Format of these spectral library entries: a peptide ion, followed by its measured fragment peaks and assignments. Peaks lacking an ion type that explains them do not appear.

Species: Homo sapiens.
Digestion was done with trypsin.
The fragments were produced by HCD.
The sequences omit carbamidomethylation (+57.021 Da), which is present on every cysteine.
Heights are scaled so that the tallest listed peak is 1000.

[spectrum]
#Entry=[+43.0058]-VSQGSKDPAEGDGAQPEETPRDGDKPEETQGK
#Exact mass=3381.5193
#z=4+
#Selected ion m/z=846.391
956.95[1000] [y(17)^2]
115.09[239] [a(1)]
638.30[210] [y(17)^3]
143.08[190] [b(1)]
1012.46[146] [b(20)^2]
745.35[130] [b(7)]
101.07[105] [Q immonium]
916.47[104] [y(8)]
788.37[102] [y(7)]
947.94[93] [y(17)-18^2]
1171.03[86] [y(22)^2]
1085.01[86] [y(20)^2]
913.44[86] [b(9)]
1080.83[73] [y(31)^3]
771.36[73] [y(7)-17]
216.10[59] [internal-SQ]
1020.98[57] [y(18)^2]
636.28[56] [b(13)^2]
129.10[53] [y(1)-18]
1042.47[52] [b(10)]
1009.13[50] [y(29)^3]
433.24[42] [y(4)]
1003.46[40] [b(20)-18^2]
230.11[40] [b(2)]
843.90[39] [y(15)^2]
421.71[37] [b(8)^2]
273.12[36] [internal-SQG]
779.38[36] [y(14)^2]
1088.53[36] [y(10)]
Confidence: very high, 99%